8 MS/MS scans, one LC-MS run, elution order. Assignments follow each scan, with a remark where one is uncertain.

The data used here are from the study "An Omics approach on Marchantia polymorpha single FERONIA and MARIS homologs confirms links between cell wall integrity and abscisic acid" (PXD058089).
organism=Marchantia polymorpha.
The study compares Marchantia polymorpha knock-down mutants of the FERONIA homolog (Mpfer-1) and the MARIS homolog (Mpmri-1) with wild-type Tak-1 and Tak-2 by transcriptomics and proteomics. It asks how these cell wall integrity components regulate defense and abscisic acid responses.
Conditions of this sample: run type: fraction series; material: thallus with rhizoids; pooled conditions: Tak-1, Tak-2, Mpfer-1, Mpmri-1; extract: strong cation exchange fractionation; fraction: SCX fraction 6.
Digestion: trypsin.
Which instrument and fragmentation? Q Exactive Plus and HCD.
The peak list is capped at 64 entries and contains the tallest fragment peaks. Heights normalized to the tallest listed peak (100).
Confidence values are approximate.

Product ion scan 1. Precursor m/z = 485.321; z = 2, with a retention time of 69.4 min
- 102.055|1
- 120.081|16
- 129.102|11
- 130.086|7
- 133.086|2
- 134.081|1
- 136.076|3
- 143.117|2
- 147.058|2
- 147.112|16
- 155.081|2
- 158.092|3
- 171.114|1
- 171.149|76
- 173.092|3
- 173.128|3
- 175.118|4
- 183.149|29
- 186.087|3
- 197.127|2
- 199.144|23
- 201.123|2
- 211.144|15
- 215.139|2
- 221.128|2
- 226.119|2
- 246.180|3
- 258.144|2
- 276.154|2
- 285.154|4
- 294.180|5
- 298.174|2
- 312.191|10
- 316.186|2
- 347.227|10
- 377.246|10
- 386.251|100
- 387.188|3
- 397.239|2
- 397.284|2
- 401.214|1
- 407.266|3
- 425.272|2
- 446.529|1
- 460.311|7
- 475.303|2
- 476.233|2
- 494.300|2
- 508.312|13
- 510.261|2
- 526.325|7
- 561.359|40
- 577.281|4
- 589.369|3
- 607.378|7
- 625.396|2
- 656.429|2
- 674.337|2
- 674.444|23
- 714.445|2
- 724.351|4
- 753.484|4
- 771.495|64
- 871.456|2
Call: VVPLTITVK
Confidence: 0.99
Calculated mass: 968.6270 Da
Cleavages seen: 7 of 8
Protein match: BAT2 N-terminal domain-containing protein (AXG93_1487s1160, A0A176WN51)
Measured neutral mass: 968.627 Da
Fragment matches:
- 102.055|1 [unassigned]
- 120.081|16 [unassigned]
- 129.102|11 [y1-H2O]
- 130.086|7 [y1-NH3]
- 133.086|2 [unassigned]
- 134.081|1 [unassigned]
- 136.076|3 [unassigned]
- 143.117|2 [unassigned]
- 147.058|2 [unassigned]
- 147.112|16 [y1]
- 155.081|2 [unassigned]
- 158.092|3 [unassigned]
- 171.114|1 [unassigned]
- 171.149|76 [a2]
- 173.092|3 [unassigned]
- 173.128|3 [int. TV-CO]
- 175.118|4 [unassigned]
- 183.149|29 [int. PL-CO]
- 186.087|3 [unassigned]
- 197.127|2 [int. VP]
- 199.144|23 [b2]
- 201.123|2 [int. TV]
- 211.144|15 [int. PL]
- 215.139|2 [int. LT]
- 221.128|2 [unassigned]
- 226.119|2 [unassigned]
- 246.180|3 [y2]
- 258.144|2 [unassigned]
- 276.154|2 [unassigned]
- 285.154|4 [unassigned]
- 294.180|5 [int. PLT-H2O]
- 298.174|2 [int. TIT-H2O]
- 312.191|10 [int. PLT]
- 316.186|2 [int. TIT]
- 347.227|10 [y3]
- 377.246|10 [y7-H2O^2+]
- 386.251|100 [y7^2+]
- 387.188|3 [unassigned]
- 397.239|2 [unassigned]
- 397.284|2 [unassigned]
- 401.214|1 [unassigned]
- 407.266|3 [unassigned]
- 425.272|2 [int. PLTI]
- 446.529|1 [unassigned]
- 460.311|7 [y4]
- 475.303|2 [unassigned]
- 476.233|2 [unassigned]
- 494.300|2 [unassigned]
- 508.312|13 [unassigned]
- 510.261|2 [unassigned]
- 526.325|7 [int. PLTIT]
- 561.359|40 [y5]
- 577.281|4 [unassigned]
- 589.369|3 [unassigned]
- 607.378|7 [unassigned]
- 625.396|2 [unassigned]
- 656.429|2 [y6-H2O]
- 674.337|2 [unassigned]
- 674.444|23 [y6]
- 714.445|2 [unassigned]
- 724.351|4 [unassigned]
- 753.484|4 [y7-H2O]
- 771.495|64 [y7]
- 871.456|2 [unassigned]
Further peaks fit a co-eluting peptide: NAVATASIFTAEEK (3+, m/z 484.58): b2 186.087, y2 276.154, b3 285.154, y4 476.233, y5 577.281, y6 724.351

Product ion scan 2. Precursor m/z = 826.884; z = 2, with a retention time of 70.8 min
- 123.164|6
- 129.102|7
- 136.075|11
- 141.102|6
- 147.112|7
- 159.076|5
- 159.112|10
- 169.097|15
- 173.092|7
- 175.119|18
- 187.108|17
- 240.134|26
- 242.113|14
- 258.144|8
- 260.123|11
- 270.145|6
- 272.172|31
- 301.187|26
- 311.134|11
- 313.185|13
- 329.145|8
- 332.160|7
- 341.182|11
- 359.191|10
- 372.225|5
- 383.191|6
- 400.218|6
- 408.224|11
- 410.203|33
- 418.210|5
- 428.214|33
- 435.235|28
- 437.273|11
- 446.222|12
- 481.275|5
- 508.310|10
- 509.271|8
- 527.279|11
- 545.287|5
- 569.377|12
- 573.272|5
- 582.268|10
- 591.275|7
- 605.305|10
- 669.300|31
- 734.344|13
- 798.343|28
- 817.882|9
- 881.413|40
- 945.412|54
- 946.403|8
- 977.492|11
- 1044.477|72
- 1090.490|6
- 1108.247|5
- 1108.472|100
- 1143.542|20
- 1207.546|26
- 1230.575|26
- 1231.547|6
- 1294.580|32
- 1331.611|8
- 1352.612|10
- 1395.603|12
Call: VSATSVYFESM[Oxidation]PYR
Confidence: 0.99
Calculated mass: 1651.7552 Da
Cleavages seen: 11 of 13
Protein match: Serine hydroxymethyltransferase (AXG93_3384s1890, A0A176WFM8)
Measured neutral mass: 1651.753 Da
Fragment matches:
- 123.164|6 [unassigned]
- 129.102|7 [unassigned]
- 136.075|11 [Imm-Y]
- 141.102|6 [unassigned]
- 147.112|7 [unassigned]
- 159.076|5 [int. SA]
- 159.112|10 [a2]
- 169.097|15 [b2-H2O]
- 173.092|7 [int. AT]
- 175.119|18 [y1]
- 187.108|17 [b2]
- 240.134|26 [b3-H2O]
- 242.113|14 [int. SAT-H2O]
- 258.144|8 [b3]
- 260.123|11 [int. SAT]
- 270.145|6 [unassigned]
- 272.172|31 [unassigned]
- 301.187|26 [unassigned]
- 311.134|11 [unassigned]
- 313.185|13 [unassigned]
- 329.145|8 [unassigned]
- 332.160|7 [unassigned]
- 341.182|11 [b4-H2O]
- 359.191|10 [b4]
- 372.225|5 [unassigned]
- 383.191|6 [unassigned]
- 400.218|6 [unassigned]
- 408.224|11 [unassigned]
- 410.203|33 [int. VYF]
- 418.210|5 [y3-NH3]
- 428.214|33 [b5-H2O]
- 435.235|28 [y3]
- 437.273|11 [unassigned]
- 446.222|12 [b5]
- 481.275|5 [unassigned]
- 508.310|10 [unassigned]
- 509.271|8 [unassigned]
- 527.279|11 [b6-H2O]
- 545.287|5 [b6]
- 569.377|12 [unassigned]
- 573.272|5 [unassigned]
- 582.268|10 [y4]
- 591.275|7 [unassigned]
- 605.305|10 [y5-CH4SO]
- 669.300|31 [y5]
- 734.344|13 [y6-CH4SO]
- 798.343|28 [y6]
- 817.882|9 [p-H2O^2+]
- 881.413|40 [y7-CH4SO]
- 945.412|54 [y7]
- 946.403|8 [unassigned]
- 977.492|11 [unassigned]
- 1044.477|72 [y8-CH4SO]
- 1090.490|6 [unassigned]
- 1108.247|5 [unassigned]
- 1108.472|100 [y8]
- 1143.542|20 [y9-CH4SO]
- 1207.546|26 [y9]
- 1230.575|26 [y10-CH4SO]
- 1231.547|6 [unassigned]
- 1294.580|32 [y10]
- 1331.611|8 [unassigned]
- 1352.612|10 [unassigned]
- 1395.603|12 [y11]

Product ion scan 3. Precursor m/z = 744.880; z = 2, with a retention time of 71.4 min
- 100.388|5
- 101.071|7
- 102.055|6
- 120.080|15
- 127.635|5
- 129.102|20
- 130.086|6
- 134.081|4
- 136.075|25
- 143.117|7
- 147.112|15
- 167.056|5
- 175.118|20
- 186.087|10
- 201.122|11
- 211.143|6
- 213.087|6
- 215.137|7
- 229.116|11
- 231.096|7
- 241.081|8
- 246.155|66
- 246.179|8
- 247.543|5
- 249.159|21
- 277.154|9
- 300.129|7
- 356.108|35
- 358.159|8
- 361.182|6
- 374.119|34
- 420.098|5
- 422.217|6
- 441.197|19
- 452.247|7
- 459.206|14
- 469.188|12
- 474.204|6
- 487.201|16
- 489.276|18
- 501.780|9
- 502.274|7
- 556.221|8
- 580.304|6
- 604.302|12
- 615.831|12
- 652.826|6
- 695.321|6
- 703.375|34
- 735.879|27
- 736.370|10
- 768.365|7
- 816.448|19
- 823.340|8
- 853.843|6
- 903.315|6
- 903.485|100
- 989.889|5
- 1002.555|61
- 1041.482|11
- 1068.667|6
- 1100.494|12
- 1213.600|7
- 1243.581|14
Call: EEDIVSIVDKDAR
Confidence: 0.99
Calculated mass: 1487.7468 Da
Cleavages seen: 11 of 12
Measured neutral mass: 1487.745 Da
Fragment matches:
- 100.388|5 [unassigned]
- 101.071|7 [unassigned]
- 102.055|6 [a1]
- 120.080|15 [unassigned]
- 127.635|5 [unassigned]
- 129.102|20 [unassigned]
- 130.086|6 [unassigned]
- 134.081|4 [unassigned]
- 136.075|25 [unassigned]
- 143.117|7 [unassigned]
- 147.112|15 [unassigned]
- 167.056|5 [unassigned]
- 175.118|20 [y1]
- 186.087|10 [unassigned]
- 201.122|11 [int. SI]
- 211.143|6 [unassigned]
- 213.087|6 [unassigned]
- 215.137|7 [unassigned]
- 229.116|11 [int. DI]
- 231.096|7 [a2]
- 241.081|8 [b2-H2O]
- 246.155|66 [y2]
- 246.179|8 [unassigned]
- 247.543|5 [unassigned]
- 249.159|21 [unassigned]
- 277.154|9 [unassigned]
- 300.129|7 [unassigned]
- 356.108|35 [b3-H2O]
- 358.159|8 [int. EDI]
- 361.182|6 [y3]
- 374.119|34 [b3]
- 420.098|5 [unassigned]
- 422.217|6 [unassigned]
- 441.197|19 [unassigned]
- 452.247|7 [y8^2+]
- 459.206|14 [a4]
- 469.188|12 [b4-H2O]
- 474.204|6 [unassigned]
- 487.201|16 [b4]
- 489.276|18 [y4]
- 501.780|9 [y9^2+]
- 502.274|7 [unassigned]
- 556.221|8 [unassigned]
- 580.304|6 [unassigned]
- 604.302|12 [y5]
- 615.831|12 [y11^2+]
- 652.826|6 [unassigned]
- 695.321|6 [unassigned]
- 703.375|34 [y6]
- 735.879|27 [p-H2O^2+]
- 736.370|10 [p-NH3^2+]
- 768.365|7 [unassigned]
- 816.448|19 [y7]
- 823.340|8 [unassigned]
- 853.843|6 [unassigned]
- 903.315|6 [unassigned]
- 903.485|100 [y8]
- 989.889|5 [unassigned]
- 1002.555|61 [y9]
- 1041.482|11 [unassigned]
- 1068.667|6 [unassigned]
- 1100.494|12 [unassigned]
- 1213.600|7 [unassigned]
- 1243.581|14 [unassigned]

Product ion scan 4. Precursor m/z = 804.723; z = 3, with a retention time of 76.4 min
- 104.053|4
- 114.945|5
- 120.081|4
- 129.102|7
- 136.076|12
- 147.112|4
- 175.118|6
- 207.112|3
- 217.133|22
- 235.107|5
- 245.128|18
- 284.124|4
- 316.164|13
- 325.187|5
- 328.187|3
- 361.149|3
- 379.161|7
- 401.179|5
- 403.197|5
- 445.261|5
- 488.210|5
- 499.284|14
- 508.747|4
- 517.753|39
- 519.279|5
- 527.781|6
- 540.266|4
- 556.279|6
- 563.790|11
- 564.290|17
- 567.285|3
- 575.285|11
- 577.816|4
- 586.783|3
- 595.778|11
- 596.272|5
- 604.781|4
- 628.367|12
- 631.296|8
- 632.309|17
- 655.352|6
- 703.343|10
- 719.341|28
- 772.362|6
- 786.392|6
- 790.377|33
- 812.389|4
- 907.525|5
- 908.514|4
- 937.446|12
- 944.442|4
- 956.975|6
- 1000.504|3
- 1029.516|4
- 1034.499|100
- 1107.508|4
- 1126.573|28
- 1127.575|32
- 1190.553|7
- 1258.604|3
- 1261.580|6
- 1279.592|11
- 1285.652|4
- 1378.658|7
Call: YAGSPVQSPGYTAVPFASGGSANAR
Confidence: 0.99
Calculated mass: 2411.1506 Da
Cleavages seen: 13 of 24
Measured neutral mass: 2411.147 Da
Fragment matches:
- 104.053|4 [unassigned]
- 114.945|5 [unassigned]
- 120.081|4 [Imm-F]
- 129.102|7 [unassigned]
- 136.076|12 [Imm-Y]
- 147.112|4 [unassigned]
- 175.118|6 [y1]
- 207.112|3 [a2]
- 217.133|22 [int. PF-CO]
- 235.107|5 [b2]
- 245.128|18 [int. PF]
- 284.124|4 [unassigned]
- 316.164|13 [int. PFA]
- 325.187|5 [int. PVQ]
- 328.187|3 [unassigned]
- 361.149|3 [b4-H2O]
- 379.161|7 [b4]
- 401.179|5 [unassigned]
- 403.197|5 [int. PFAS]
- 445.261|5 [unassigned]
- 488.210|5 [unassigned]
- 499.284|14 [unassigned]
- 508.747|4 [y11-H2O^2+]
- 517.753|39 [y11^2+]
- 519.279|5 [unassigned]
- 527.781|6 [unassigned]
- 540.266|4 [unassigned]
- 556.279|6 [unassigned]
- 563.790|11 [unassigned]
- 564.290|17 [unassigned]
- 567.285|3 [y12^2+]
- 575.285|11 [b6]
- 577.816|4 [unassigned]
- 586.783|3 [unassigned]
- 595.778|11 [unassigned]
- 596.272|5 [unassigned]
- 604.781|4 [unassigned]
- 628.367|12 [unassigned]
- 631.296|8 [unassigned]
- 632.309|17 [y7]
- 655.352|6 [unassigned]
- 703.343|10 [b7]
- 719.341|28 [y8]
- 772.362|6 [b8-H2O]
- 786.392|6 [unassigned]
- 790.377|33 [b8]
- 812.389|4 [unassigned]
- 907.525|5 [unassigned]
- 908.514|4 [unassigned]
- 937.446|12 [y10]
- 944.442|4 [b10]
- 956.975|6 [unassigned]
- 1000.504|3 [unassigned]
- 1029.516|4 [unassigned]
- 1034.499|100 [y11]
- 1107.508|4 [b11]
- 1126.573|28 [unassigned]
- 1127.575|32 [unassigned]
- 1190.553|7 [b12-H2O]
- 1258.604|3 [unassigned]
- 1261.580|6 [b13-H2O]
- 1279.592|11 [b13]
- 1285.652|4 [unassigned]
- 1378.658|7 [b14]

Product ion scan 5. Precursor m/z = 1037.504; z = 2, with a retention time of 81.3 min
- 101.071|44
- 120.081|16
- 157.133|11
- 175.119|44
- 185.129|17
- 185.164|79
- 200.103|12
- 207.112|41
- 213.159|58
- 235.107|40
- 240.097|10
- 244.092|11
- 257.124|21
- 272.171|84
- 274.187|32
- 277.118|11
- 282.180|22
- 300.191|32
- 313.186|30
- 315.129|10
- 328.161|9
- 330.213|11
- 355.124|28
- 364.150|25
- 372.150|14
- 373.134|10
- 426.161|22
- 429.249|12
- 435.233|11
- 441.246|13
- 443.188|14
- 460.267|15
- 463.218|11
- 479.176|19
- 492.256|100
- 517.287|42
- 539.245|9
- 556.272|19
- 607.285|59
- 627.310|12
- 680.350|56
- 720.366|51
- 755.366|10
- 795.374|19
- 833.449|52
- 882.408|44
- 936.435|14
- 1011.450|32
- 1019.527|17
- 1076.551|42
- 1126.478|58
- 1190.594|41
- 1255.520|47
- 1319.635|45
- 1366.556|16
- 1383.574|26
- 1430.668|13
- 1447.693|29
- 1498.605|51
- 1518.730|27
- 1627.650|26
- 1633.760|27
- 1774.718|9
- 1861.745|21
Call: LAQQDAQENGWLLDGYPR
Confidence: 0.99
Calculated mass: 2072.9916 Da
Cleavages seen: 16 of 17
Measured neutral mass: 2072.993 Da
Fragment matches:
- 101.071|44 [Imm-Q]
- 120.081|16 [unassigned]
- 157.133|11 [a2]
- 175.119|44 [y1]
- 185.129|17 [b2]
- 185.164|79 [unassigned]
- 200.103|12 [int. AQ]
- 207.112|41 [unassigned]
- 213.159|58 [unassigned]
- 235.107|40 [unassigned]
- 240.097|10 [unassigned]
- 244.092|11 [int. QD]
- 257.124|21 [int. QQ]
- 272.171|84 [y2]
- 274.187|32 [unassigned]
- 277.118|11 [unassigned]
- 282.180|22 [unassigned]
- 300.191|32 [unassigned]
- 313.186|30 [b3]
- 315.129|10 [int. QDA]
- 328.161|9 [int. AQQ]
- 330.213|11 [unassigned]
- 355.124|28 [unassigned]
- 364.150|25 [unassigned]
- 372.150|14 [int. QQD]
- 373.134|10 [unassigned]
- 426.161|22 [unassigned]
- 429.249|12 [unassigned]
- 435.233|11 [y3]
- 441.246|13 [b4]
- 443.188|14 [int. AQQD]
- 460.267|15 [unassigned]
- 463.218|11 [unassigned]
- 479.176|19 [unassigned]
- 492.256|100 [y4]
- 517.287|42 [unassigned]
- 539.245|9 [b5-NH3]
- 556.272|19 [b5]
- 607.285|59 [y5]
- 627.310|12 [b6]
- 680.350|56 [unassigned]
- 720.366|51 [y6]
- 755.366|10 [b7]
- 795.374|19 [unassigned]
- 833.449|52 [y7]
- 882.408|44 [unassigned]
- 936.435|14 [y16-H2O^2+]
- 1011.450|32 [unassigned]
- 1019.527|17 [y8]
- 1076.551|42 [y9]
- 1126.478|58 [unassigned]
- 1190.594|41 [y10]
- 1255.520|47 [unassigned]
- 1319.635|45 [y11]
- 1366.556|16 [unassigned]
- 1383.574|26 [unassigned]
- 1430.668|13 [y12-NH3]
- 1447.693|29 [y12]
- 1498.605|51 [unassigned]
- 1518.730|27 [y13]
- 1627.650|26 [unassigned]
- 1633.760|27 [y14]
- 1774.718|9 [unassigned]
- 1861.745|21 [unassigned]
Further peaks fit a co-eluting peptide: IVSFEDQEDESDYGWVR (2+, m/z 1037.46): b2 213.159, y2 274.187, b3 300.191, y3 460.267, y4 517.287, y5 680.350, y6 795.374, y7 882.408, y8 1011.450, y9 1126.478, y10 1255.520, y11 1383.574, y12 1498.605, y13 1627.650, y14 1774.718, y15 1861.745

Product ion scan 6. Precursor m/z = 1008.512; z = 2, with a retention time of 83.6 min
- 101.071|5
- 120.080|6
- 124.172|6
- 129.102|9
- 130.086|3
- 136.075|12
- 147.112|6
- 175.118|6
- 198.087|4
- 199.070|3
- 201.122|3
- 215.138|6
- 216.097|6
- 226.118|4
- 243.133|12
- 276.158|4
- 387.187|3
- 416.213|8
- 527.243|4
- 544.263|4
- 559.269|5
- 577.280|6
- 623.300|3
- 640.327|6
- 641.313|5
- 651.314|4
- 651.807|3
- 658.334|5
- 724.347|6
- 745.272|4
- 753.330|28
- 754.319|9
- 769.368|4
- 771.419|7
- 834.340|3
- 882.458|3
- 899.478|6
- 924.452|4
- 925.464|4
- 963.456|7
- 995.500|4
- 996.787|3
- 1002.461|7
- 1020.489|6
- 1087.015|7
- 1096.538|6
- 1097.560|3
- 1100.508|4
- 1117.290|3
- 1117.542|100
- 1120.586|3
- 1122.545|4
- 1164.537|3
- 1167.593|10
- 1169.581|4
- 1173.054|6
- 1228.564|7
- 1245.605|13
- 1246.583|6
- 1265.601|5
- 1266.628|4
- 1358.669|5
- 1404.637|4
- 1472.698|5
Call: LEISTNLQPGPIPSSFC[Carbamidomethyl]R
Confidence: 0.90
Calculated mass: 2015.0146 Da
Cleavages seen: 9 of 17
Measured neutral mass: 2015.009 Da
Fragment matches:
- 101.071|5 [Imm-Q]
- 120.080|6 [Imm-F]
- 124.172|6 [unassigned]
- 129.102|9 [unassigned]
- 130.086|3 [unassigned]
- 136.075|12 [unassigned]
- 147.112|6 [unassigned]
- 175.118|6 [y1]
- 198.087|4 [int. TN-H2O]
- 199.070|3 [unassigned]
- 201.122|3 [int. IS]
- 215.138|6 [a2]
- 216.097|6 [int. TN]
- 226.118|4 [int. QP]
- 243.133|12 [b2]
- 276.158|4 [unassigned]
- 387.187|3 [unassigned]
- 416.213|8 [int. ISTN]
- 527.243|4 [unassigned]
- 544.263|4 [unassigned]
- 559.269|5 [y10^2+]
- 577.280|6 [unassigned]
- 623.300|3 [y11^2+]
- 640.327|6 [b6-H2O]
- 641.313|5 [b6-NH3]
- 651.314|4 [unassigned]
- 651.807|3 [unassigned]
- 658.334|5 [b6]
- 724.347|6 [unassigned]
- 745.272|4 [unassigned]
- 753.330|28 [y6]
- 754.319|9 [unassigned]
- 769.368|4 [unassigned]
- 771.419|7 [b7]
- 834.340|3 [unassigned]
- 882.458|3 [b8-NH3]
- 899.478|6 [b8]
- 924.452|4 [unassigned]
- 925.464|4 [unassigned]
- 963.456|7 [y8]
- 995.500|4 [unassigned]
- 996.787|3 [unassigned]
- 1002.461|7 [y9-H2O]
- 1020.489|6 [y9]
- 1087.015|7 [unassigned]
- 1096.538|6 [unassigned]
- 1097.560|3 [unassigned]
- 1100.508|4 [y10-NH3]
- 1117.290|3 [unassigned]
- 1117.542|100 [y10]
- 1120.586|3 [unassigned]
- 1122.545|4 [unassigned]
- 1164.537|3 [unassigned]
- 1167.593|10 [unassigned]
- 1169.581|4 [unassigned]
- 1173.054|6 [unassigned]
- 1228.564|7 [y11-NH3]
- 1245.605|13 [y11]
- 1246.583|6 [unassigned]
- 1265.601|5 [unassigned]
- 1266.628|4 [unassigned]
- 1358.669|5 [y12]
- 1404.637|4 [unassigned]
- 1472.698|5 [y13]

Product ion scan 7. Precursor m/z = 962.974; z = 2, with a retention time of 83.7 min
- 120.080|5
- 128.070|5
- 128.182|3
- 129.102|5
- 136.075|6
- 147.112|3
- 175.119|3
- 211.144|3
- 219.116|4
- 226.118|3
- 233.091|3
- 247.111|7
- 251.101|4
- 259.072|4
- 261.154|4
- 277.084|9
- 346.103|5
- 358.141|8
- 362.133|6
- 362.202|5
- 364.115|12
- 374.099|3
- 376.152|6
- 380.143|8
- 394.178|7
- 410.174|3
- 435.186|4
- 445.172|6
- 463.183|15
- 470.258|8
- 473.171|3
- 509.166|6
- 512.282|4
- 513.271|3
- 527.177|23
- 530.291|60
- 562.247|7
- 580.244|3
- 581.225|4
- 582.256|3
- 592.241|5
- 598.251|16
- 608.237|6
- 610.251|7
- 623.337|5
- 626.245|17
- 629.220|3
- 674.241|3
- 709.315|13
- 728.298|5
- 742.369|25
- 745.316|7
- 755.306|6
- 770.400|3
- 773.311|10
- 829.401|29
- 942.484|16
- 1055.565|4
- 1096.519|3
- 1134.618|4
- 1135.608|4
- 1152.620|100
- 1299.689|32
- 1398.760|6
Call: YSEM[Oxidation]VFPILSPDPATNK
Confidence: 0.99
Calculated mass: 1923.9288 Da
Cleavages seen: 13 of 16
Protein match: Cytochrome f (petA, P06246)
Measured neutral mass: 1923.933 Da
Fragment matches:
- 120.080|5 [Imm-F]
- 128.070|5 [unassigned]
- 128.182|3 [unassigned]
- 129.102|5 [y1-H2O]
- 136.075|6 [Imm-Y]
- 147.112|3 [y1]
- 175.119|3 [unassigned]
- 211.144|3 [int. PI]
- 219.116|4 [int. M[Oxidation]V-CO]
- 226.118|3 [unassigned]
- 233.091|3 [b2-H2O]
- 247.111|7 [int. M[Oxidation]V]
- 251.101|4 [b2]
- 259.072|4 [int. EM[Oxidation]-H2O]
- 261.154|4 [y2]
- 277.084|9 [int. EM[Oxidation]]
- 346.103|5 [int. SEM[Oxidation]-H2O]
- 358.141|8 [int. EM[Oxidation]V-H2O]
- 362.133|6 [b3-H2O]
- 362.202|5 [y3]
- 364.115|12 [int. SEM[Oxidation]]
- 374.099|3 [unassigned]
- 376.152|6 [int. EM[Oxidation]V]
- 380.143|8 [b3]
- 394.178|7 [int. M[Oxidation]VF]
- 410.174|3 [unassigned]
- 435.186|4 [unassigned]
- 445.172|6 [unassigned]
- 463.183|15 [b4-CH4SO]
- 470.258|8 [unassigned]
- 473.171|3 [unassigned]
- 509.166|6 [b4-H2O]
- 512.282|4 [y5-H2O]
- 513.271|3 [unassigned]
- 527.177|23 [b4]
- 530.291|60 [y5]
- 562.247|7 [b5-CH4SO]
- 580.244|3 [unassigned]
- 581.225|4 [unassigned]
- 582.256|3 [unassigned]
- 592.241|5 [unassigned]
- 598.251|16 [a5]
- 608.237|6 [b5-H2O]
- 610.251|7 [unassigned]
- 623.337|5 [int. PILSPD]
- 626.245|17 [b5]
- 629.220|3 [unassigned]
- 674.241|3 [unassigned]
- 709.315|13 [b6-CH4SO]
- 728.298|5 [unassigned]
- 742.369|25 [y7]
- 745.316|7 [a6]
- 755.306|6 [b6-H2O]
- 770.400|3 [unassigned]
- 773.311|10 [b6]
- 829.401|29 [y8]
- 942.484|16 [y9]
- 1055.565|4 [y10]
- 1096.519|3 [unassigned]
- 1134.618|4 [y11-H2O]
- 1135.608|4 [unassigned]
- 1152.620|100 [y11]
- 1299.689|32 [y12]
- 1398.760|6 [y13]

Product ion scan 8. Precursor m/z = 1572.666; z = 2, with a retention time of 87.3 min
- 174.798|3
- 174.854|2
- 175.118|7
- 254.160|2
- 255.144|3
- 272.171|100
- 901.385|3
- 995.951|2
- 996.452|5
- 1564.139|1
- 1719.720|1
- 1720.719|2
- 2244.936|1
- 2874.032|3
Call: [Acetyl]-AEFEYGGGGEDLSGTRPFESDYMGYDPR
Confidence: 0.60
Alternative assignments: something unlisted (confidence 0.40)
Measured neutral mass: 3143.317 Da
Fragment matches:
- 174.798|3 [unassigned]
- 174.854|2 [unassigned]
- 175.118|7 [y1]
- 254.160|2 [y2-H2O]
- 255.144|3 [y2-NH3]
- 272.171|100 [y2]
- 901.385|3 [y7]
- 995.951|2 [y17^2+]
- 996.452|5 [y17^2+ M+1]
- 1564.139|1 [p-NH3^2+]
- 1719.720|1 [unassigned]
- 1720.719|2 [unassigned]
- 2244.936|1 [unassigned]
- 2874.032|3 [unassigned]